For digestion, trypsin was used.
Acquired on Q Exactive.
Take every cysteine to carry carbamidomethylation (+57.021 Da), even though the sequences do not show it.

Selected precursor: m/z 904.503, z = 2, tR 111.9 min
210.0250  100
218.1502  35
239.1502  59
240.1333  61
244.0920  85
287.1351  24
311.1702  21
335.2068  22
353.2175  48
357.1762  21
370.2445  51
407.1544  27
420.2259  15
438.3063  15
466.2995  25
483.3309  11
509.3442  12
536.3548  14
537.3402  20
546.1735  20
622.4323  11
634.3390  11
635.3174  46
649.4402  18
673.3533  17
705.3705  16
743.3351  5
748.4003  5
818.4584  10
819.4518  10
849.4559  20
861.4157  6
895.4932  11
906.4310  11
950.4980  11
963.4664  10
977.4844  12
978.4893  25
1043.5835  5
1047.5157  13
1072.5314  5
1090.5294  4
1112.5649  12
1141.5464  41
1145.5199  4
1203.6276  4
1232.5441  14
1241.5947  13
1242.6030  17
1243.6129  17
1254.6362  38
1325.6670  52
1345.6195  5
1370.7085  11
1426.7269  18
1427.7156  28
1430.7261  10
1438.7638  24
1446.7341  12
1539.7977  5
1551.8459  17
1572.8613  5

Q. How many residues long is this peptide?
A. Number of residues: 16.

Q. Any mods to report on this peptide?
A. No reportable modification.

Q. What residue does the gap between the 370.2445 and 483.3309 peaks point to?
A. Peak-to-peak difference 113.0864; matches leucine or isoleucine (L/I), residue mass 113.0841.

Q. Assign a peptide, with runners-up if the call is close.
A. QKLLALYETISQAMKA (99%)

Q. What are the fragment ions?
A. y2 (218.1502); b2-H2O (239.1502); b2-NH3 (240.1333); internal-SQA (287.1351); b3-NH3 (353.2175); b3 (370.2445); y4 (420.2259); b4-NH3 (466.2995); b4 (483.3309); b5-H2O (536.3548); b5-NH3 (537.3402); y6 (635.3174); b6-H2O (649.4402); y7 (748.4003); y8 (849.4559); parent-H2O²⁺ (895.4932); y9 (978.4893); b9-NH3 (1043.5835); y10 (1141.5464); y11 (1254.6362); y12 (1325.6670); y13 (1438.7638); y14 (1551.8459); b14-H2O (1572.8613)

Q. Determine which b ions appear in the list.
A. b3 and b4.

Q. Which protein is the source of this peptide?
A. Apolipoprotein A-I isoform X1 (LOC100136573, A0A1S3NQ06), residues 247 to 262 (shared; other genes: 1).

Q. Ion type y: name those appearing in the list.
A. y2, y4, y6, y7, y8, y9, y10, y11, y12, y13 and y14.

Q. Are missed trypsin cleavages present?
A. Yes; the enzyme missed 2, after K2 and K15.